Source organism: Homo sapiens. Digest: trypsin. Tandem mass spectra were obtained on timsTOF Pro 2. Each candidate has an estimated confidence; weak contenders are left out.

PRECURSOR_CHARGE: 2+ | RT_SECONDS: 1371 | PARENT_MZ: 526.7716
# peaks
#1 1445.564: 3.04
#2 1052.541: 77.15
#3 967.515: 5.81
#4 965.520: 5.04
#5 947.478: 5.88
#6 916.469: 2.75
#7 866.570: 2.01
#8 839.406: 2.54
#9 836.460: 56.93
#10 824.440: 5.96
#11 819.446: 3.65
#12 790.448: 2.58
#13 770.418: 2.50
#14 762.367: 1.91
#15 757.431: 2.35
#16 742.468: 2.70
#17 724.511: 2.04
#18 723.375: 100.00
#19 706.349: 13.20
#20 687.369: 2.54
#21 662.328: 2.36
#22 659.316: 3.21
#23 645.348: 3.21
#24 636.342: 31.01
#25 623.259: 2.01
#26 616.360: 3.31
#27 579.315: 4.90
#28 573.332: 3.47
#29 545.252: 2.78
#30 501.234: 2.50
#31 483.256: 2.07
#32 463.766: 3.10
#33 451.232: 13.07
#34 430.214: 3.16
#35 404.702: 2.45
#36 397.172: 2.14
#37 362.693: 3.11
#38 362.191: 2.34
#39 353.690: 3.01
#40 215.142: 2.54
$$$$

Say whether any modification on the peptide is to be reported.
No.

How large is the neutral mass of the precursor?
Result 1051.529 Da; calc: (m/z − 1.00728) × 2.

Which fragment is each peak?
451.232	y3
579.315	y4
636.342	y5
723.375	y6
362.191	y6^2
836.460	y7
965.520	y8
483.256	y8^2
706.349	y6-NH3
819.446	y7-NH3
947.478	y8-H2O

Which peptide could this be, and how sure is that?
SELSGKFER (99%)

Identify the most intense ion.
The ion observed at m/z 723.375 is y6. It represents the last 6 residues (SGKFER), charge 1+.

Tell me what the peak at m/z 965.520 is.
The peak at m/z 965.520 is the ion y8, which here means the last 8 residues (ELSGKFER), charge 1+.

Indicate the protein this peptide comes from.
Annexin A8 (ANXA8, P13928), residues 77 to 85 (other genes whose proteins hold it: 1).